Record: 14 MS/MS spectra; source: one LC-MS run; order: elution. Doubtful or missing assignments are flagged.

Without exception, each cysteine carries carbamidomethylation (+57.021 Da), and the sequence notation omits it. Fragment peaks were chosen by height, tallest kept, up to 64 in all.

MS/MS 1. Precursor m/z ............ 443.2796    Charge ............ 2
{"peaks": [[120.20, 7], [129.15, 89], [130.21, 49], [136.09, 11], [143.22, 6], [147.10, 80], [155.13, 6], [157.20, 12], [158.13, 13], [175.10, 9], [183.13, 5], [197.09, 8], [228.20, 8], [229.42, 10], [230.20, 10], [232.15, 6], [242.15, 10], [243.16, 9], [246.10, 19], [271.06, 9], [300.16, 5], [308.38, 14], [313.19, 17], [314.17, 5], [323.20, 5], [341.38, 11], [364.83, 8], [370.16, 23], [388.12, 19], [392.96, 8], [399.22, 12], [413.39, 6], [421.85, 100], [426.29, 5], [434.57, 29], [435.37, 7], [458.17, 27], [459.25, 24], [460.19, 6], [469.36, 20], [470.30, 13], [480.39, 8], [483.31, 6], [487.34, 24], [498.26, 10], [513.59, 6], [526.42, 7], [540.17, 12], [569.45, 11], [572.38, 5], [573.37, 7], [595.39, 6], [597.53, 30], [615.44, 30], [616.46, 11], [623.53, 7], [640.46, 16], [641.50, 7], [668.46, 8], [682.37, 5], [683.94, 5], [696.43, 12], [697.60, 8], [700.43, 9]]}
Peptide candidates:
* (+43.01)-GGLKVAAVK, 0.90
Peak annotations: y1 = 147.10, y2 = 246.10, y4 = 388.12, y5 = 487.34, y6 = 615.44, y6²⁺ = 308.38, y7²⁺ = 364.83, b2 = 158.13, b3 = 271.06, b4 = 399.22, b5 = 498.26, b6 = 569.45, b7 = 640.46, y1-H2O = 129.15, y2-H2O = 228.20, y3-NH3 = 300.16, b5-H2O = 480.39, parent-H2O²⁺ = 434.57, y6+i = 616.46, b7+i = 641.50

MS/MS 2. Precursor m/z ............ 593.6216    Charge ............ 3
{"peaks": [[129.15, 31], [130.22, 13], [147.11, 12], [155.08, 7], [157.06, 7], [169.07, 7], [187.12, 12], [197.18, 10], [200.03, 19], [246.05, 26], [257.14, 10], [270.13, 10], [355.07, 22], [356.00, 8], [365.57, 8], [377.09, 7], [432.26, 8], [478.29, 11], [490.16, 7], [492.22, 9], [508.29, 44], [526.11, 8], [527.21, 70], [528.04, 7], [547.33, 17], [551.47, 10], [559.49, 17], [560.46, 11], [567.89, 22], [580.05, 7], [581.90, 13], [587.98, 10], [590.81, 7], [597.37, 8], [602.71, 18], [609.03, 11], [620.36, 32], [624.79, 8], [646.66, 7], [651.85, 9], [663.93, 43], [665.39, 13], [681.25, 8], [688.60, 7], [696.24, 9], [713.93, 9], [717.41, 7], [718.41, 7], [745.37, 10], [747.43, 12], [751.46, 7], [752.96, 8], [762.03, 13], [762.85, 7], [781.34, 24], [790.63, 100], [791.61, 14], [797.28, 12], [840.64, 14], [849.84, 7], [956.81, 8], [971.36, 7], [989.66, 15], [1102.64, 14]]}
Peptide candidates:
* (+43.01)-GVGPVSHGSEVHTDVMK, 0.85
Species: Methylorubrum extorquens
Peak annotations: y1 = 147.11, y3 = 377.09, y4 = 492.22, y10 = 1102.64, y11²⁺ = 620.36, y12²⁺ = 663.93, y14²⁺ = 762.03, y14³⁺ = 508.29, y15²⁺ = 790.63, y15³⁺ = 527.21, b2 = 200.03, b3 = 257.14, b15²⁺ = 751.46, y1-H2O = 129.15, y14-H2O²⁺ = 752.96, parent-H2O³⁺ = 587.98

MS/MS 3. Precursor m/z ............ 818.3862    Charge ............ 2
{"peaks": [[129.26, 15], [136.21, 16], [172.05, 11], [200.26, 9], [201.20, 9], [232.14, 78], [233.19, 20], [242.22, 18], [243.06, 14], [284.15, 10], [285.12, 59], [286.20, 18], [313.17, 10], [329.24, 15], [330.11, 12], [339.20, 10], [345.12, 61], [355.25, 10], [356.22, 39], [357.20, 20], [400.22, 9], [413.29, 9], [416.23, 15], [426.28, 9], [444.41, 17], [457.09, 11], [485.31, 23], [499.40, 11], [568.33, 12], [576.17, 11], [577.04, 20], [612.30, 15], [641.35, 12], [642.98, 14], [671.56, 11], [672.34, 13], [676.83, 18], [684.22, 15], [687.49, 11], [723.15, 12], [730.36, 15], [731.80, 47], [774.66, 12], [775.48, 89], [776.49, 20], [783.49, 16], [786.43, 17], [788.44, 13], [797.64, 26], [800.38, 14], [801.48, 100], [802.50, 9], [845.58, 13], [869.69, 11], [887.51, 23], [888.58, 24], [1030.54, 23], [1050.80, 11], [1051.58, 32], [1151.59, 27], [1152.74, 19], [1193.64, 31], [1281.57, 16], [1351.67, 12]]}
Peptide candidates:
* (+43.01)-LQAETYTDGSTAAHK, 0.85
Species: Methylorubrum extorquens
Peak annotations: y2 = 284.15, y3 = 355.25, y4 = 426.28, y8 = 786.43, y9 = 887.51, y9²⁺ = 444.41, y11 = 1151.59, y13 = 1351.67, b2 = 285.12, b3 = 356.22, b4 = 485.31, b12 = 1281.57, b3-NH3 = 339.20, b5-H2O = 568.33, b11-NH3 = 1193.64, a1 or y1-H2O = 129.26, Imm-Y = 136.21, y11+i = 1152.74

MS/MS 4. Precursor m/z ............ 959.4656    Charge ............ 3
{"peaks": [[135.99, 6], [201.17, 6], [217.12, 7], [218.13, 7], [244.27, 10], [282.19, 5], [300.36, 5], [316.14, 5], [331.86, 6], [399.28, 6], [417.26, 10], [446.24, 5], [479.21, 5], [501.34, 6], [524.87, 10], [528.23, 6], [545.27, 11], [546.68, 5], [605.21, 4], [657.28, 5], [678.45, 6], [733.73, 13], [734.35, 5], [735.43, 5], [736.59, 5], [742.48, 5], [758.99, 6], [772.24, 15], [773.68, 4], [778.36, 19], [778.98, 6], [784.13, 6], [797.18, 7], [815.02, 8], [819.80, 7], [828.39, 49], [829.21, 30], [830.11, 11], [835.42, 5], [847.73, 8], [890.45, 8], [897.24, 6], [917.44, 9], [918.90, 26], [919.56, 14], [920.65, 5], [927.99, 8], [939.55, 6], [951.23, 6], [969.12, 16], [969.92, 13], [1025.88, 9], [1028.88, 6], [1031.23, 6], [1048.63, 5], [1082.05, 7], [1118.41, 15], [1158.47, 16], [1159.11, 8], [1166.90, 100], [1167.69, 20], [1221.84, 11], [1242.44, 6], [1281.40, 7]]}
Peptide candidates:
* VTDTQPGQLTGPTNGPN(+0.98)GPRADAEWAPK, 0.60
* VTDTQPGQLTGPTN(+0.98)GPNGPRADAEWAPK, 0.30
Peak annotations, assuming the first: y2 = 244.27, y4 = 501.34, y14²⁺ = 733.73, y18²⁺ = 918.90, y19²⁺ = 969.12, y20²⁺ = 1025.88, y22²⁺ = 1118.41, y23²⁺ = 1166.90, y23³⁺ = 778.36, b2 = 201.17, b3 = 316.14, b4 = 417.26, b5 = 545.27, b19²⁺ = 917.44, b21²⁺ = 1031.23, y23-H2O³⁺ = 772.24, y24-H2O²⁺ = 1221.84, b4-H2O = 399.28, b5-NH3 = 528.23

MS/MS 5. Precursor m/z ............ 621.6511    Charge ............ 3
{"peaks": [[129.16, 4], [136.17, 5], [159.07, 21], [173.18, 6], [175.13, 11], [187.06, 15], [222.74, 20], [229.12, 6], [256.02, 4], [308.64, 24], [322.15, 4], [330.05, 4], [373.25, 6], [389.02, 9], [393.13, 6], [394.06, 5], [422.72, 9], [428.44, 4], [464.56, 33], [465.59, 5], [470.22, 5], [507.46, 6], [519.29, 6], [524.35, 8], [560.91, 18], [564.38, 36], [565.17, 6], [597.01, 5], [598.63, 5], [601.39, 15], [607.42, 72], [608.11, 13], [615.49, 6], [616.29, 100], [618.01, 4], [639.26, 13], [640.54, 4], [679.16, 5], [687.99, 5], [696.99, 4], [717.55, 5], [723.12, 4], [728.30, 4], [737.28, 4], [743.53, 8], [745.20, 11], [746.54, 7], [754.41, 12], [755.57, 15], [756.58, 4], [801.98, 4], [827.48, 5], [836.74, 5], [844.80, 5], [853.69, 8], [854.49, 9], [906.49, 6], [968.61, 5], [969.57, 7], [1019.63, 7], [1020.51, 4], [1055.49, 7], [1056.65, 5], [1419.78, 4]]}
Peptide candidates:
* (+43.01)-EAIDRDYIVEGDLRR, 0.80
Peak annotations: y1 = 175.13, y3²⁺ = 222.74, y5 = 616.29, y5²⁺ = 308.64, y6²⁺ = 373.25, y7²⁺ = 422.72, y9²⁺ = 560.91, y11³⁺ = 464.56, y14³⁺ = 564.38, b1 = 173.18, b6 = 743.53, b7 = 906.49, b8 = 1019.63, b12 = 1419.78, b14²⁺ = 844.80, y6-NH3 = 728.30, y6 or y12-H2O²⁺ = 745.20, Imm-Y = 136.17, b8+i = 1020.51

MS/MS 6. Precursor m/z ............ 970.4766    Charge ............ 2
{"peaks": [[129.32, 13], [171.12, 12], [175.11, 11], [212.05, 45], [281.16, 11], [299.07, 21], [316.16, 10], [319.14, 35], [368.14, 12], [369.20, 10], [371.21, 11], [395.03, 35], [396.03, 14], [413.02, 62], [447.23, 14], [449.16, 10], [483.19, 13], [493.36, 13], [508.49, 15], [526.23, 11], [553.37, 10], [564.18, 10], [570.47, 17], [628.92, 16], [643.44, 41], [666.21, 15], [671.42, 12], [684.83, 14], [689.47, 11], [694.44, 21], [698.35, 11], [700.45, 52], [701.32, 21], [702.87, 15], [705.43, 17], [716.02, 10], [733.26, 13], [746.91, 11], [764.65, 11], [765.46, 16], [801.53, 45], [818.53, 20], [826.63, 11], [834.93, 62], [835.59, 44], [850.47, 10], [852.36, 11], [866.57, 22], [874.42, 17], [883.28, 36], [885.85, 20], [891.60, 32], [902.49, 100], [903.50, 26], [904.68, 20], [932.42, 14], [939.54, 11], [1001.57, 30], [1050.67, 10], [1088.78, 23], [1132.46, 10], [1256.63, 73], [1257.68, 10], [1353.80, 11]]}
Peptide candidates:
* (+43.01)-DLPNSNPASVTTGPVQGSR, 0.80
Peak annotations: y1 = 175.11, y3 = 319.14, y4 = 447.23, y6 = 643.44, y7 = 700.45, y8 = 801.53, y9 = 902.49, y10 = 1001.57, y11 = 1088.78, y13 = 1256.63, y13²⁺ = 628.92, y17²⁺ = 834.93, y18²⁺ = 891.60, b3 = 369.20, b4 = 483.19, b5 = 570.47, b8 = 852.36, b9 = 939.54, b5-NH3 = 553.37, y7+i = 701.32, y9+i = 903.50, y13+i = 1257.68

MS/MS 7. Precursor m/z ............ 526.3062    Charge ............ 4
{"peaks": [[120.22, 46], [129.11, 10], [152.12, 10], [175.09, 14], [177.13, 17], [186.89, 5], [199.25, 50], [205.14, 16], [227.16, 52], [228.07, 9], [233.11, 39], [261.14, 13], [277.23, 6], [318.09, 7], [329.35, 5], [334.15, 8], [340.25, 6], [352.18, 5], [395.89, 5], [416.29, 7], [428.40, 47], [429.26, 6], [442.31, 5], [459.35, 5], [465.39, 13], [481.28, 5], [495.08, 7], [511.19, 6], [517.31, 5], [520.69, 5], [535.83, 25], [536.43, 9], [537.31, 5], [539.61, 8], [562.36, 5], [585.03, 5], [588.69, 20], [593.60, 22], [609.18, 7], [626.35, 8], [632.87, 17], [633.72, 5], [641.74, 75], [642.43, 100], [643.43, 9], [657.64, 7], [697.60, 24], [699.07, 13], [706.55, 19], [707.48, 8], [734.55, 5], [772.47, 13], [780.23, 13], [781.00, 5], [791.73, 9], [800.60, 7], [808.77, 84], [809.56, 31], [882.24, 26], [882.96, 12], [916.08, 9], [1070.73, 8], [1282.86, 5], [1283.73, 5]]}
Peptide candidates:
* ILLFGFEPN(+0.98)GLKDQLLKR, 0.98
Species: Methylorubrum extorquens
Peak annotations: y1 = 175.09, y2²⁺ = 152.12, y3 = 416.29, y5²⁺ = 329.35, y6 = 772.47, y9 = 1070.73, y9²⁺ = 535.83, y10²⁺ = 593.60, y11 = 1282.86, y11²⁺ = 641.74, y11³⁺ = 428.40, y12²⁺ = 706.55, y13²⁺ = 780.23, y14²⁺ = 808.77, y15²⁺ = 882.24, y15³⁺ = 588.69, y16³⁺ = 626.35, b2 = 227.16, b3 = 340.25, y11-H2O²⁺ = 632.87, y12-H2O²⁺ = 697.60, a2 = 199.25, Imm-F = 120.22, y11+i = 1283.73

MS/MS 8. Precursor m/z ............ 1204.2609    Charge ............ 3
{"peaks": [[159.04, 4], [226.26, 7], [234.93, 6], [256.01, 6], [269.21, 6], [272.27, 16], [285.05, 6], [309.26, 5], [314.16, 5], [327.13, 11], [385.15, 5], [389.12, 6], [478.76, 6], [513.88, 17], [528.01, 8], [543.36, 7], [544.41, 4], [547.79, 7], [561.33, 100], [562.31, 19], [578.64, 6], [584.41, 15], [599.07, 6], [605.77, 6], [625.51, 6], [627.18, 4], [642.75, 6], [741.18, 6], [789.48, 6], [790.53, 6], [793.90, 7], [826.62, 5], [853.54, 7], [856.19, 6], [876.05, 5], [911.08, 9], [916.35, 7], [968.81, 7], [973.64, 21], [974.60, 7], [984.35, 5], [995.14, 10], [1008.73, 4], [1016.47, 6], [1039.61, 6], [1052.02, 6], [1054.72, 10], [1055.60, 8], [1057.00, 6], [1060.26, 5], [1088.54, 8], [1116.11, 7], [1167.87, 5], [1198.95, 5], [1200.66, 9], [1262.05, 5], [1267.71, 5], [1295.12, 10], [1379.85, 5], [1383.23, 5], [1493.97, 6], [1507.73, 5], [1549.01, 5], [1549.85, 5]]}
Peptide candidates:
* ALQKGGAEADILVIEGYDGPQPVVSEPSPMPGTASE via the M+1 peak, 0.90
Peak annotations: y6 = 561.33, y8 = 789.48, y10 = 973.64, b9 = 826.62, b11 = 1054.72, b11²⁺ = 528.01, b12 = 1167.87, b12²⁺ = 584.41, b14 = 1379.85, y6-H2O = 543.36, b16-NH3 = 1549.01, y6+i = 562.31, y10+i = 974.60, b11+i = 1055.60, b16-NH3+i = 1549.85

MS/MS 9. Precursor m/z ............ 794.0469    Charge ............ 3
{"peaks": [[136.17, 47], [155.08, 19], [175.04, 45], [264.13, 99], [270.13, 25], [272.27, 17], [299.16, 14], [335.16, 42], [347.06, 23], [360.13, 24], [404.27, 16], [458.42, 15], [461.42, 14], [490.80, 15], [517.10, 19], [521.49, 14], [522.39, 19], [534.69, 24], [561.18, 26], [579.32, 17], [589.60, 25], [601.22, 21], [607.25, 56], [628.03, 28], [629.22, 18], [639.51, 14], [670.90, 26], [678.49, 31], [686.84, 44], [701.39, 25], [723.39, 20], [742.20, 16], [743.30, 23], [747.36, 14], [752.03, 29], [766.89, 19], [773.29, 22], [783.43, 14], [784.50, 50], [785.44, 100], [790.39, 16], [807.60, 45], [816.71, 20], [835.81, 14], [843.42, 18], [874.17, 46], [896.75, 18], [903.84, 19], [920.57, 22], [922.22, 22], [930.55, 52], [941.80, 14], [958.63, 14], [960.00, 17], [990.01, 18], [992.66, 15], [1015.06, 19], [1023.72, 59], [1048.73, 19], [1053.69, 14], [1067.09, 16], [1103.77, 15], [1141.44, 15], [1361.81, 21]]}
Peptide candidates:
* (+43.01)-GYAWLDTGTHDSLLEAGEFVR, 0.85
Peak annotations: y1 = 175.04, y5 = 607.25, y6 = 678.49, y7 = 807.60, y8 = 920.57, y10²⁺ = 561.18, y12²⁺ = 686.84, y12³⁺ = 458.42, y15²⁺ = 816.71, y16²⁺ = 874.17, y17²⁺ = 930.55, y18²⁺ = 1023.72, b2 = 264.13, b3 = 335.16, b20²⁺ = 1103.77, y7-NH3 = 790.39, y3-NH3 or y7²⁺ = 404.27, Imm-Y = 136.17

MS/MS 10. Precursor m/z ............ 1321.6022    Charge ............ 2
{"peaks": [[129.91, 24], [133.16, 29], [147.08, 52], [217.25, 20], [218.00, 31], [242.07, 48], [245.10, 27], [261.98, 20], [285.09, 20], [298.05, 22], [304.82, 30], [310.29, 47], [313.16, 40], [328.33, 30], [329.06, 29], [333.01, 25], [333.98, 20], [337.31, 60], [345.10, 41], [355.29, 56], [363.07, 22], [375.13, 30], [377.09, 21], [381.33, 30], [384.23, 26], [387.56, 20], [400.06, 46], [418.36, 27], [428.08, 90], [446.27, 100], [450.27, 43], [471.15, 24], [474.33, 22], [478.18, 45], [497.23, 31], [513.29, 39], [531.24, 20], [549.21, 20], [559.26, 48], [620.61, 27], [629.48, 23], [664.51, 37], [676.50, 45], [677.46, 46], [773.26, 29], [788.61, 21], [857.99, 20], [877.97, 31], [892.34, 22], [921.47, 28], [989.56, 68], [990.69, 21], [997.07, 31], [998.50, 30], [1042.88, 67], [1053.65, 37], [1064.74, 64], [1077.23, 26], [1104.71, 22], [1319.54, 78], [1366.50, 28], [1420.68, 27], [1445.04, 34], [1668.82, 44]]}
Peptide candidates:
* IACTLPFGDGSNGTFN(+0.98)PDLWMEAK, 0.55
* IACTLPFGDGSN(+0.98)GTFNPDLWMEAK, 0.35
Peak annotations, assuming the first: y1 = 147.08, y2 = 218.00, y4 = 478.18, y5 = 664.51, y7 = 892.34, y8 = 989.56, y9 = 1104.71, y19²⁺ = 1042.88, b3 = 345.10, b4 = 446.27, b5 = 559.26, y3-H2O = 329.06, b4-H2O = 428.08, a4 = 418.36, a5 = 531.24, y8+i = 990.69

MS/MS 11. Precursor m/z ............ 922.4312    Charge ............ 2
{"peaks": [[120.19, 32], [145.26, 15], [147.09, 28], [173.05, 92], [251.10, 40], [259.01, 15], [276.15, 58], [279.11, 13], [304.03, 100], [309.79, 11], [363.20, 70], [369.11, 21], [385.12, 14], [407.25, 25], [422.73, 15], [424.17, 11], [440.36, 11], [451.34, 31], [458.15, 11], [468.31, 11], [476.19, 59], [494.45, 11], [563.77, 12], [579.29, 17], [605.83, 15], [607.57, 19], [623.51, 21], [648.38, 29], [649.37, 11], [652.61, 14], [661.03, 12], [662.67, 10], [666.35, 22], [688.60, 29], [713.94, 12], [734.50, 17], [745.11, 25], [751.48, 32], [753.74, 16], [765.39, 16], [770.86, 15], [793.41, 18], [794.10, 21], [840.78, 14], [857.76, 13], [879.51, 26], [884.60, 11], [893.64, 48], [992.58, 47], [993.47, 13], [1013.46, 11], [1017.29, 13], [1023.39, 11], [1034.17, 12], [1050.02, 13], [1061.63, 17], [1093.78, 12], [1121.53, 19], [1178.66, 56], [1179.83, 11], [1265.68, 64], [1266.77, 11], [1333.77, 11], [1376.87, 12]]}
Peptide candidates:
* (+43.01)-EMFQSGELQQFLSEK, 0.90
Species: Methylorubrum extorquens
Peak annotations: y1 = 147.09, y3 = 363.20, y4 = 476.19, y5 = 623.51, y6 = 751.48, y7 = 879.51, y7²⁺ = 440.36, y8 = 992.58, y9 = 1121.53, y10 = 1178.66, y11 = 1265.68, y13²⁺ = 770.86, b1 = 173.05, b2 = 304.03, b3 = 451.34, b4 = 579.29, b5 = 666.35, y6-NH3 = 734.50, b5-H2O = 648.38, a1 = 145.26, y2 or a2 = 276.15, Imm-F = 120.19, y8+i = 993.47, y10+i = 1179.83, y11+i = 1266.77

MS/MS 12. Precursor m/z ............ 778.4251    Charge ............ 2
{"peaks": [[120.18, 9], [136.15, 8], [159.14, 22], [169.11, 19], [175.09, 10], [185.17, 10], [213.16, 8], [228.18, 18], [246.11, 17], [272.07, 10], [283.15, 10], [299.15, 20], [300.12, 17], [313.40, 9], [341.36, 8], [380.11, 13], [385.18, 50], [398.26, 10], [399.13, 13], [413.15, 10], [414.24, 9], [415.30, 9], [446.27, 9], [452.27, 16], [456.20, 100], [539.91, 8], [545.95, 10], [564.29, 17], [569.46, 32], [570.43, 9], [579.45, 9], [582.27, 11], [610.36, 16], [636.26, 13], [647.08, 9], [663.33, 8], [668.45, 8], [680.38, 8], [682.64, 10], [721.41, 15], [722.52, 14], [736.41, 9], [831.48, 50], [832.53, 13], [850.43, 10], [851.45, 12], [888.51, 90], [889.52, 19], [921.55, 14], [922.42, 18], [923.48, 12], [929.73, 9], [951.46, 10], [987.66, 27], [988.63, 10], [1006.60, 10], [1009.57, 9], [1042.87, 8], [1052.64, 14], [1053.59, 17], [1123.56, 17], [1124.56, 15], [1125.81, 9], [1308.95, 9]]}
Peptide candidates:
* (+43.01)-ILDALVGPTASQATR, 0.90
Species: Methylorubrum extorquens
Peak annotations: y1 = 175.09, y8 = 831.48, y9 = 888.51, y10 = 987.66, b3 = 385.18, b4 = 456.20, b5 = 569.46, b6 = 668.45, b5+i = 570.43, y8+i = 832.53, y9+i = 889.52, y10+i = 988.63

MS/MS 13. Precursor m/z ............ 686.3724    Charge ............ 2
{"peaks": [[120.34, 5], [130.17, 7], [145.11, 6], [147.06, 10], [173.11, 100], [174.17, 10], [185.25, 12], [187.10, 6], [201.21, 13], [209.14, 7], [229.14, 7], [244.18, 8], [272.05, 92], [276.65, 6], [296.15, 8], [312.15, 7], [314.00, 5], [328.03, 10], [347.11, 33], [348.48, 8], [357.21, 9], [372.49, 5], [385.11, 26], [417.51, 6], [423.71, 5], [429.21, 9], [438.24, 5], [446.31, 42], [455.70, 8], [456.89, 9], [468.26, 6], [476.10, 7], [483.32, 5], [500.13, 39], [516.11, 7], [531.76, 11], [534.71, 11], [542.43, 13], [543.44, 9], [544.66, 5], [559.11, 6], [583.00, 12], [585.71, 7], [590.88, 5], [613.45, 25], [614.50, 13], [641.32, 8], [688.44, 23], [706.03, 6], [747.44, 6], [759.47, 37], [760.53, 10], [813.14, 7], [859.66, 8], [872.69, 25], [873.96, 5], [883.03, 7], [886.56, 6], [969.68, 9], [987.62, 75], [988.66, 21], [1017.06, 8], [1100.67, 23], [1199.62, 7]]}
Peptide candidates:
* (+43.01)-EVIDLAEIVAEK, 0.90
Peak annotations: y1 = 147.06, y3 = 347.11, y4 = 446.31, y6 = 688.44, y7 = 759.47, y8 = 872.69, y9 = 987.62, y10 = 1100.67, y11 = 1199.62, b1 = 173.11, b2 = 272.05, b3 = 385.11, b4 = 500.13, b5 = 613.45, y1-NH3 = 130.17, y4-NH3 = 429.21, y9-H2O = 969.68, a1 = 145.11, a2 = 244.18, a3 = 357.21, b5+i = 614.50, y7+i = 760.53, y9+i = 988.66

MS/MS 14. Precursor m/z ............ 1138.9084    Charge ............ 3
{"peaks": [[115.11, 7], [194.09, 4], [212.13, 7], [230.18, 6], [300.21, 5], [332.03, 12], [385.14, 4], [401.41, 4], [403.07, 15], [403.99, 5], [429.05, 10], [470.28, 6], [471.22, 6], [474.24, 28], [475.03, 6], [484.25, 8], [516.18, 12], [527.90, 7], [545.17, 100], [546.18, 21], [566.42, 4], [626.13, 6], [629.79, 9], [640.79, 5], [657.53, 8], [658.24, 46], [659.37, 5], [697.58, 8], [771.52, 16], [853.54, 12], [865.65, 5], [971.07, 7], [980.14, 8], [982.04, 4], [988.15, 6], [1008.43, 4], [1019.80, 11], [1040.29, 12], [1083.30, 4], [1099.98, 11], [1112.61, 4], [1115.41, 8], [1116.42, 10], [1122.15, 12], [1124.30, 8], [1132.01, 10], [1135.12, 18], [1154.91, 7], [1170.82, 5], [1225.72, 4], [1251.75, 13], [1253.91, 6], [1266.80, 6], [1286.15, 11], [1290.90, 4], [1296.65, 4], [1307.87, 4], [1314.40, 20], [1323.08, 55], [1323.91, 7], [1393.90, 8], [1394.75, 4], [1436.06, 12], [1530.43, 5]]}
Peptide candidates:
* (+43.01)-VSEDALIPVGAEITADHFIPGQFVDVTGTSTGK, 0.40
Peak annotations: y13 = 1296.65, y14 = 1393.90, y14²⁺ = 697.58, y26²⁺ = 1323.08, y28²⁺ = 1436.06, y30³⁺ = 1019.80, b2 = 230.18, b4 = 474.24, b5 = 545.17, b6 = 658.24, b7 = 771.52, b9²⁺ = 484.25, y19-H2O²⁺ = 980.14, b2-H2O = 212.13, b24-H2O²⁺ = 1266.80, a1 = 115.11, b5+i = 546.18, b6+i = 659.37, y14+i = 1394.75

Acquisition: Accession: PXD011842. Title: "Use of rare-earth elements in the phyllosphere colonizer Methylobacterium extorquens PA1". Organism of origin: Methylorubrum extorquens PA1. Experimental condition: strain: PA1; material: bacterial cells. The digestion used trypsin. Mass spectrometer Orbitrap Fusion, fragmentation HCD. Fragment masses are of low resolution, good to about 0.5 m/z.